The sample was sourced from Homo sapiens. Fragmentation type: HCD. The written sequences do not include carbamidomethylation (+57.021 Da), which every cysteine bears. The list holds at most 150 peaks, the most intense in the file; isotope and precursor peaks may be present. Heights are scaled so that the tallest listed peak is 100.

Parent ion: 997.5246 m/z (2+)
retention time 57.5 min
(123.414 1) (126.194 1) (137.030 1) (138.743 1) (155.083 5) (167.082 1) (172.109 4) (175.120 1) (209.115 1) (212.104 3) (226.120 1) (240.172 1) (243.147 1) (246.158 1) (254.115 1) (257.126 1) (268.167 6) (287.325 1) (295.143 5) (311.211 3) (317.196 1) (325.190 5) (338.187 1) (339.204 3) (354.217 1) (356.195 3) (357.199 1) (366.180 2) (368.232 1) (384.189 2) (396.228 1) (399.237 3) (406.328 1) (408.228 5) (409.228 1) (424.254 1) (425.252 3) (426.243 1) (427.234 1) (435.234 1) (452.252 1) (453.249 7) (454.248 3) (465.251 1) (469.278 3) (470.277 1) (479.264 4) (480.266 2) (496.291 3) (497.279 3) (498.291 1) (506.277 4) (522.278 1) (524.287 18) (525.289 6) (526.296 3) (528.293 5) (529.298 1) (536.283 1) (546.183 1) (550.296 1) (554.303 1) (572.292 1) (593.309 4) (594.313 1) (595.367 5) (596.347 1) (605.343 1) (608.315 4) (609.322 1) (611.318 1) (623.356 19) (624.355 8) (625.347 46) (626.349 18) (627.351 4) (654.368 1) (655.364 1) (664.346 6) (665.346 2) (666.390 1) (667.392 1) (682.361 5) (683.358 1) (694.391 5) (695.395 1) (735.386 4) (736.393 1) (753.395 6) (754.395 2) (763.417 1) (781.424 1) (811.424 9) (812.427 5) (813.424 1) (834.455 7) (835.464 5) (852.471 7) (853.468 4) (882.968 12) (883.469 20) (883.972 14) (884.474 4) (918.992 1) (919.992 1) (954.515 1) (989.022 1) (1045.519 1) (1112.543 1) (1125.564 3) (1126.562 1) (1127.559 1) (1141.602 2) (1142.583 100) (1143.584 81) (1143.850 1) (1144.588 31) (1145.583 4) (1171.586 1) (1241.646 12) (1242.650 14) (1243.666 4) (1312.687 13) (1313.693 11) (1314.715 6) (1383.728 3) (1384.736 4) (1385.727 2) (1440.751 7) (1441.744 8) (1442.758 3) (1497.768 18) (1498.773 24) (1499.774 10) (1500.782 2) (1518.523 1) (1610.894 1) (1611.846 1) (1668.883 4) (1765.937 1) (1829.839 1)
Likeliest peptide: ASAPGLGGAAVPSFWPPNAAR (very high)
Elemental formula: C91H136N26O25
Matched intensity: 80%
Cleavages seen: 15 of 20
From protein: Fumarate hydratase, mitochondrial (FH, P07954)
Position in protein: 23-43
Measured neutral mass: 1993.035 Da
Residues the ladder does not order: A1-A3, P4-G5, S13-F14, P17-N18
Peak assignments: int(PG) at 155.083 | y1 at 175.120 | b3-H2O at 212.104 | int(APG) at 226.120 | y2 at 246.158 | int(NAA) at 257.126 | int(PGL) at 268.167 | y3 at 317.196 | int(PGLG) at 325.190 | int(APGL) at 339.204 | a5 at 356.195 | a5 13C at 357.199 | b5-H2O at 366.180 | b5 at 384.189 | int(PGLGGA) at 453.249 | a6 at 469.278 | b6-H2O at 479.264 | b6-H2O 13C at 480.266 | b6 at 497.279 | y5 at 528.293 | y5 13C at 529.298 | b7-H2O at 536.283 | b7 at 554.303 | b8-H2O at 593.309 | b8-H2O 13C at 594.313 | y6-NH3 at 608.315 | y6-NH3 13C at 609.322 | b8 at 611.318 | y6 at 625.347 | y6 13C at 626.349 | y6 13C2 at 627.351 | b9-H2O at 664.346 | b9-H2O 13C at 665.346 | b9 at 682.361 | b9 13C at 683.358 | b10-H2O at 735.386 | b10-H2O 13C at 736.393 | b10 at 753.395 | b10 13C at 754.395 | y7 at 811.424 | y7 13C at 812.427 | y7 13C2 at 813.424 | b11-H2O at 834.455 | b11-H2O 13C at 835.464 | b11 at 852.471 | b11 13C at 853.468 | y18^2 at 882.968 | y18^2 13C at 883.469 | y18^2 13C2 at 883.972 | y18^2 13C3 at 884.474 | y9 at 1045.519 | y10-NH3 at 1125.564 | y10-NH3 13C at 1126.562 | y10-NH3 13C2 at 1127.559 | y10 at 1142.583 | y10 13C at 1143.584 | y10 13C2 at 1144.588 | y10 13C3 at 1145.583 | y11 at 1241.646 | y11 13C at 1242.650 | y12 at 1312.687 | y12 13C at 1313.693 | y13 at 1383.728 | y13 13C at 1384.736 | y14 at 1440.751 | y14 13C at 1441.744 | y14 13C2 at 1442.758 | y15 at 1497.768 | y15 13C at 1498.773 | y15 13C2 at 1499.774 | y15 13C3 at 1500.782